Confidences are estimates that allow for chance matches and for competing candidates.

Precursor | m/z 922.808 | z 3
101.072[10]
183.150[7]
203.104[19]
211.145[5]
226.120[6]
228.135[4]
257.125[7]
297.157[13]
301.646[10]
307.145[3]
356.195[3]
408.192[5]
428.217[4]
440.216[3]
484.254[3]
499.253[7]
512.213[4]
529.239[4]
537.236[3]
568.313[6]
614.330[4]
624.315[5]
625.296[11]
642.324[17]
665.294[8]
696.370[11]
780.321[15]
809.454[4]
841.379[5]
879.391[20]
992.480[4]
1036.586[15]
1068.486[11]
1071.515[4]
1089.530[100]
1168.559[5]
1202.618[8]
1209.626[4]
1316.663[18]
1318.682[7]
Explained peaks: y(2) at 307.145, y(3) at 408.192, y(4) at 537.236, y(5) at 665.294, y(6) at 780.321, y(7) at 879.391, y(8) at 992.480, y(9) at 1089.530, y(10) at 1202.618, y(11) at 1316.663, b(6) at 529.239, b(7) at 642.324, b(12) at 1209.626, y(9)-H2O at 1071.515, b(6)-NH3 at 512.213, b(7)-H2O at 624.315, b(7)-NH3 at 625.296, a(7) at 614.330, internal-LP-CO at 183.150, internal-LP at 211.145, internal-PQ at 226.120, internal-NL at 228.135, internal-QQ at 257.125, internal-QNL at 356.195, internal-QQIN at 484.254, internal-PQTLQ at 568.313, internal-PQTLQQ at 696.370, Imm-Q at 101.072
Best match: SAGAQNLPQTLQQINLPIVDQETC(cam)K - near certain, 99%
PTMs: carbamidomethylation on C24; Elemental formula: C117H196N34O41S; Intensity explained: 74%; Backbone bonds with an ion: 13 of 24; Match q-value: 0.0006; From protein: Prothrombin (f2.S, Q6DFJ5); Neutral mass: 2765.402 Da; Cleavage: one end was not made by the enzyme; Order not shown by the fragments: S1-N6, P8-Q12, Q13-I14, C24-K25

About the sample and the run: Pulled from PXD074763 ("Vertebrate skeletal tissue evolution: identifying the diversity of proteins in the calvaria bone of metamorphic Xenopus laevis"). Species of origin: Xenopus laevis. The sample: material: calvaria bone (frontoparietal); time: stage NF60 (metamorphic tadpole). Peptides were generated by digestion with trypsin. Spectrometer: Q Exactive HF-X. Multiply charged fragments may be listed at their singly charged m/z, since the data were charge-deconvoluted.